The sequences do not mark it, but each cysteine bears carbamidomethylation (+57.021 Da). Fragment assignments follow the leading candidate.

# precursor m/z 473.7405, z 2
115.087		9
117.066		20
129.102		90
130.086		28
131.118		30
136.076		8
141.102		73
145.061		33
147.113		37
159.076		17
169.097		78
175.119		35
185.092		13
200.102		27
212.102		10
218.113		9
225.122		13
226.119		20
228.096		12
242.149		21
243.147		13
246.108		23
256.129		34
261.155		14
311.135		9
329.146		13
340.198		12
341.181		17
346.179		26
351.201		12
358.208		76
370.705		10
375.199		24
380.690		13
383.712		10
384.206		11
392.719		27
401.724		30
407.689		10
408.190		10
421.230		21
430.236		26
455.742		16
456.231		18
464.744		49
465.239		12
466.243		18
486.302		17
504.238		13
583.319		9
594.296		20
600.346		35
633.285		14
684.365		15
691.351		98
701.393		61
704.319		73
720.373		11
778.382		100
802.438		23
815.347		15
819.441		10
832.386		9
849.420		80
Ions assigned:
175.12 → y1 +R
466.24 → y3 +YQ
594.30 → y4 +Q
691.35 → y5 +P
346.18 → y5^2
778.38 → y6 +S
849.42 → y7 +A
169.10 → b2 +PA
256.13 → b3 +S
380.69 → y6-H2O^2
832.39 → y7-NH3
141.10 → a2
136.08 → immonium Y
Matches:
  PASPQYQR, 0.99
Elemental formula: C41H63N13O13
Theoretical neutral mass: 945.4668 Da
Cleavages seen: 6 of 7
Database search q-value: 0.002
Neutral mass: 945.466 Da
Order not shown by the fragments: Y6-Q7

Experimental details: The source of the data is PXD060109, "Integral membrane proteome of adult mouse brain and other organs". The biological source of the sample is Mus musculus. Conditions of this sample: genotype: wild type; material: spleen; extract: integral membrane fraction (carbonate-extracted); time: adult. Protease: trypsin.